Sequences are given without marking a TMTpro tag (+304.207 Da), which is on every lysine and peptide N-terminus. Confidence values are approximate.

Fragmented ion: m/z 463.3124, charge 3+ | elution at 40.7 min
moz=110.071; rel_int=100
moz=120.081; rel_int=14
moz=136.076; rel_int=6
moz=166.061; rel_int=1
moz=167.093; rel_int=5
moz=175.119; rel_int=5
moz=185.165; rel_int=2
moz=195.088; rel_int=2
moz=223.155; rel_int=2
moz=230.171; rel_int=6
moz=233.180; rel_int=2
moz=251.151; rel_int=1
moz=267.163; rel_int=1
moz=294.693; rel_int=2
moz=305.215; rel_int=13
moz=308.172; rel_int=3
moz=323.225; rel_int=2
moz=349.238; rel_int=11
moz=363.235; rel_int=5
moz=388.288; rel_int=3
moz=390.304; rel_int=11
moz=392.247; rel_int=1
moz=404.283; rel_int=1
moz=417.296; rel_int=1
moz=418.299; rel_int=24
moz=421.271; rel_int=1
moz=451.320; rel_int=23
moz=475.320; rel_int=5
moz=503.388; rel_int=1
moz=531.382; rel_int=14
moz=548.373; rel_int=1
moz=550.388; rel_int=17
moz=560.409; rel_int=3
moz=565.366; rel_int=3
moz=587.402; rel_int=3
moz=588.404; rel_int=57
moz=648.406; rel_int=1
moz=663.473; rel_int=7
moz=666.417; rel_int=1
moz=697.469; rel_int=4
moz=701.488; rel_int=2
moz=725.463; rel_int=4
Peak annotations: {"y1 +K": 451.320, "y2 +V": 550.388, "y3 +L": 663.473, "b1 +L": 418.299, "b2 +L": 531.382, "b3 +G": 588.404, "b4 +H": 725.463, "b4(2+)": 363.235, "a1": 390.304, "a2": 503.388, "a3": 560.409, "a4": 697.469, "int(GH-CO)": 167.093, "int(GH)": 195.088, "int(HL-CO)": 223.155, "int(HL)": 251.151, "int(LGH)": 308.172, "immonium H": 110.071, "intact tag": 305.215}
Sequence: LLGHLVK - 99%
Mods: only the fixed ones; Molecular formula: C53[13C]14H116N12[15N]4O14; Calculated mass: 1386.9208 Da; Matched intensity: 80%; Cleavages seen: 6 of 6; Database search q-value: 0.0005; Protein match: Aspartate--tRNA ligase, cytoplasmic (DARS1, P14868); Position in protein: 375-381; Taxon: Homo sapiens

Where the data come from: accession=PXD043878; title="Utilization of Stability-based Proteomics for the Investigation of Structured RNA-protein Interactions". The sample was sourced from Homo sapiens. Recorded for this sample: strain: LNCaP; material: nuclear lysate. Proteins were cut into peptides with trypsin. Data were collected with HCD fragmentation on Orbitrap Exploris 480.